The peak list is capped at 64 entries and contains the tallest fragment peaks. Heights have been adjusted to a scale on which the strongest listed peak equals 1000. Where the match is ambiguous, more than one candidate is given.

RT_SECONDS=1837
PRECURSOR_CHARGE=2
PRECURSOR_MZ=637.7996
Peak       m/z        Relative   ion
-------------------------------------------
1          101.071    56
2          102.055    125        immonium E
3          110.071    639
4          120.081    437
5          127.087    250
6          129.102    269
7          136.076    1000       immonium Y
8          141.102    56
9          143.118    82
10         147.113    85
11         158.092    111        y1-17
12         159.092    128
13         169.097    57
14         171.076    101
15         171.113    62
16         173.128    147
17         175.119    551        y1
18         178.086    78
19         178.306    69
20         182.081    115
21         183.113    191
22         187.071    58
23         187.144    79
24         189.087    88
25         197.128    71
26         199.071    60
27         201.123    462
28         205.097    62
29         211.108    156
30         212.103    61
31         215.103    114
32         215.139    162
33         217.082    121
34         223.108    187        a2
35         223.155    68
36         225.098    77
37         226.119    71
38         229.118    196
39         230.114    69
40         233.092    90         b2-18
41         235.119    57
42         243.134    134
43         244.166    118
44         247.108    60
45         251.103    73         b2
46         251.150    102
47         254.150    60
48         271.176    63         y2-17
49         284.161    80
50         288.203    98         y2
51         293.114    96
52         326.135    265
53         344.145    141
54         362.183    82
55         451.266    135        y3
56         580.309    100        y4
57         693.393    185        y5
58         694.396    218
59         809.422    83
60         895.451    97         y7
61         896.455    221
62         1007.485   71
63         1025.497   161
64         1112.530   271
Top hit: YSESDIEYLR
Confidence: 0.99
PTMs: none
Elemental formula: C56H83N13O21
Calculated monoisotopic mass: 1273.5826 Da
Precursor error: +1.6 ppm
Protein match: Nicotinate phosphoribosyltransferase (O3P69_002798, A0AAW0UMB2)
Residues: 81-90
Species: Scylla paramamosain
Precursor neutral mass: 1273.585 Da

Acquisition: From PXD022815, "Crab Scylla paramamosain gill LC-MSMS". The sample material stems from Scylla paramamosain. The sample was digested using trypsin. Measured on Orbitrap Fusion Lumos (HCD).